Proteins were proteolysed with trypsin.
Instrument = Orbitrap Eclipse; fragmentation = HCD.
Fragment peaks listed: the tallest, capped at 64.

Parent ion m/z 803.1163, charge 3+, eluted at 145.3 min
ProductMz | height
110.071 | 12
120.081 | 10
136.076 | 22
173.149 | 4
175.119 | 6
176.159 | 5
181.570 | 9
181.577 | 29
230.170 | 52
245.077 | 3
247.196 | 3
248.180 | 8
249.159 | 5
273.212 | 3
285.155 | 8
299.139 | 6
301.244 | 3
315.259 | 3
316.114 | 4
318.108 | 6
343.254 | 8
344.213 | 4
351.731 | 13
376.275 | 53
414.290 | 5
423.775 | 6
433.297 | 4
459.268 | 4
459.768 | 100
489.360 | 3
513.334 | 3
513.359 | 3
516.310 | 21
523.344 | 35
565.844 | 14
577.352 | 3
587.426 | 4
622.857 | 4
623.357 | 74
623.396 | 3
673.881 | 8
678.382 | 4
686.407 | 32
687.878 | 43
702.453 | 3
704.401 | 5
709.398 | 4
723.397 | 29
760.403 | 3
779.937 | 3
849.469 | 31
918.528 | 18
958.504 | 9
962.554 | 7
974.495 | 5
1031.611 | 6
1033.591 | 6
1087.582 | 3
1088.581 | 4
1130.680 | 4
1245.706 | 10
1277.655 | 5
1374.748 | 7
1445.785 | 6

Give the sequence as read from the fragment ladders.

Since the precursor at m/z 803.1163 has charge 3+, its neutral mass is 2406.327 Da.

The y series is read from the C-terminus and starts from water plus a proton (19.018):
y1 376.275: +357.257 = K(+229.16)
y2 523.344: +147.069 = F
y3 686.407: +163.063 = Y
y4 849.469: +163.062 = Y
y5 962.554: +113.085 = L/I
y6 1033.591: +71.037 = A
y8 1277.655: +244.064 = a gap (could be D + E, in either order)
What is left from the last y ion to MH+: 1129.68 = a gap of unknown composition

Stepping through the b ions from the N-terminus, beginning from a proton (1.007):
b1 587.426: +586.419 = K(+229.16) with the terminal +229.16
b2 702.453: +115.027 = D
b4 918.528: +216.075 = a gap (could be D + T, or E + S, in either order)
b5 1031.611: +113.083 = L/I
b6 1130.680: +99.069 = V
b7 1245.706: +115.026 = D
b8 1374.748: +129.042 = E
b9 1445.785: +71.037 = A

These steps get as far as (tmt)-K(tmt)D<gap 216.075>LVDEALYYFK(tmt), leaving the gaps open. I and L are not distinguished.

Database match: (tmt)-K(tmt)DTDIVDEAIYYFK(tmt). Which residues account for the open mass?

216.075 Da is TD, whose residues add up to 216.075.
The whole peptide comes to 2406.329 Da, against 2406.327 measured.

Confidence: 0.99
Labelled peaks: 120.081 [immonium F]; 136.076 [immonium Y]; 230.170 [whole tag]; 245.077 [int DE]; 316.114 [int DEA]; 351.731 [b2++]; 376.275 [y1]; 459.768 [b4++]; 516.310 [b5++]; 523.344 [y2]; 565.844 [b6++]; 587.426 [b1]; 623.357 [b7++]; 686.407 [y3]; 687.878 [b8++]; 702.453 [b2]; 723.397 [b9++]; 779.937 [b10++]; 849.469 [y4]; 918.528 [b4]; 962.554 [y5]; 1031.611 [b5]; 1033.591 [y6]; 1130.680 [b6]; 1245.706 [b7]; 1277.655 [y8]; 1374.748 [b8]; 1445.785 [b9]